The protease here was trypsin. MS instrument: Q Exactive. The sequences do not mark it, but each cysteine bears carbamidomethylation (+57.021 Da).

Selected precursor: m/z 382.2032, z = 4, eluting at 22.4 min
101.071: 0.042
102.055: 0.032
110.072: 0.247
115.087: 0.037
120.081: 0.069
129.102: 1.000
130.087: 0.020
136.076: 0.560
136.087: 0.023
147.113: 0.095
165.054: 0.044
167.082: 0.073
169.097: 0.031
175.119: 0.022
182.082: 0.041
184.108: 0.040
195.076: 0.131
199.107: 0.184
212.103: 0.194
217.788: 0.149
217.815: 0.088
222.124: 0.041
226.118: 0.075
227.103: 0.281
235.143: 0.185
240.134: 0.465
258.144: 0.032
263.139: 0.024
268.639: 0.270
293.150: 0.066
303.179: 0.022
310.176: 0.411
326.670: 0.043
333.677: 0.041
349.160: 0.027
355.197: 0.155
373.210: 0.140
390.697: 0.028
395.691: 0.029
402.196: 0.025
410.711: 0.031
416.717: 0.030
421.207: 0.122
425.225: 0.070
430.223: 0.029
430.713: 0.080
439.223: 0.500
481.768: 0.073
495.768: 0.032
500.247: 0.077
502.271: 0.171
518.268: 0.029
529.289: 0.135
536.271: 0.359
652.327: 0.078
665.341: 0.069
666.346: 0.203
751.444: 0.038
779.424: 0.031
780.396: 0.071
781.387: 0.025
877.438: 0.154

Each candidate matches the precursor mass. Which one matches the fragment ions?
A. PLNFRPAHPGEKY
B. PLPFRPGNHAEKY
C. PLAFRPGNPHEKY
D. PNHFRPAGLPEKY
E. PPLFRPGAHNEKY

Option D: PNHFRPAGLPEKY. Ion types: b and y; matched: 3 for A, 4 for B, 3 for C, 13 for D and 5 for E.

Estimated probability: 0.99
Fragment matches: E immonium = 102.055, H immonium = 110.072, F immonium = 120.081, Y immonium = 136.076, int(PA) = 169.097, y1 = 182.082, a2 = 184.108, b2-NH3 = 195.076, int(PE-CO) = 199.107, b2 = 212.103, int(PAG) = 226.118, int(PE) = 227.103, int(EK-H2O) = 240.134, int(EK) = 258.144, y4^2 = 268.639, b8^3 = 293.150, y2 = 310.176, b5^2 = 326.670, b3 = 349.160, int(PEK) = 355.197, b7-NH3^2 = 402.196, b7^2 = 410.711, y3-H2O = 421.207, b8-H2O^2 = 430.223, b8-NH3^2 = 430.713, y3 = 439.223, b9^2 = 495.768, y4-H2O = 518.268, y4 = 536.271, b5 = 652.327, b8 = 877.438